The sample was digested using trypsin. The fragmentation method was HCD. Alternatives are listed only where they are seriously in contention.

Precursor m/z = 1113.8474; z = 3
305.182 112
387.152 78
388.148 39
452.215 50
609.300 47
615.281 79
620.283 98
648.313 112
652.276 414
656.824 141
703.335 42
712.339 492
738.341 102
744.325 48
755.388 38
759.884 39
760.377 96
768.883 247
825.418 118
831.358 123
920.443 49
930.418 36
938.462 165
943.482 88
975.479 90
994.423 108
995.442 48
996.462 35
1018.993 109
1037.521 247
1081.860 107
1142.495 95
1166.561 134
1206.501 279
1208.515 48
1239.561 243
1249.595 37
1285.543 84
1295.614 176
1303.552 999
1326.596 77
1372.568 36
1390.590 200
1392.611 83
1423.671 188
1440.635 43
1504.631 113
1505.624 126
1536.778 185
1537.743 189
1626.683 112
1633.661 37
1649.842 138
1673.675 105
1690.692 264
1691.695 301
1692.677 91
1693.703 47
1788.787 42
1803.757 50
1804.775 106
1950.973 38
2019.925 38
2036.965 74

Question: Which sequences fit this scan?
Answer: KDIDHETVVEEQIIGENSPPDYSEYM[+15.9949]TGK
Confidence: 0.99

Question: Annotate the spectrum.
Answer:
y3: 305.182
y4: 452.215
y5: 615.281
y6: 744.325
y7: 831.358
y8: 994.423
y10: 1206.501
y11: 1303.552
y11++: 652.276
y12: 1390.590
y13: 1504.631
y14: 1633.661
y15: 1690.692
y16: 1803.757
b5: 609.300
b6: 738.341
b8: 938.462
b9: 1037.521
b10: 1166.561
b11: 1295.614
b11++: 648.313
b12: 1423.671
b12++: 712.339
b13++: 768.883
b14: 1649.842
b14++: 825.418
b17++: 975.479
b18: 2036.965
b18++: 1018.993
y8-CH4SO: 930.418
y10-CH4SO: 1142.495
y11-CH4SO: 1239.561
y11-H2O: 1285.543
y11-CH4SO++: 620.283
y12-H2O: 1372.568
y13-CH4SO: 1440.635
y15-NH3: 1673.675
b8-H2O: 920.443
b12-H2O++: 703.335
b13-H2O++: 759.884
b13-NH3++: 760.377
internal EEQ: 387.152
internal GENS: 388.148
y13 M+1: 1505.624
y15 M+1: 1691.695
y16 M+1: 1804.775

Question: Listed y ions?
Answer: y3, y4, y5, y6, y7, y8, y10, y11, y12, y13, y14, y15 and y16.

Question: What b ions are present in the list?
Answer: b5, b6, b8, b9, b10, b11, b12, b13, b14, b17 and b18.

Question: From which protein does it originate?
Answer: Transcriptional repressor protein YY1 (YY1, P25490), residues 230 to 258.

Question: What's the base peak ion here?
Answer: You are looking at y11 at m/z 1303.552, which corresponds to the last 11 residues (PPDYSEYMTGK), charge 1+.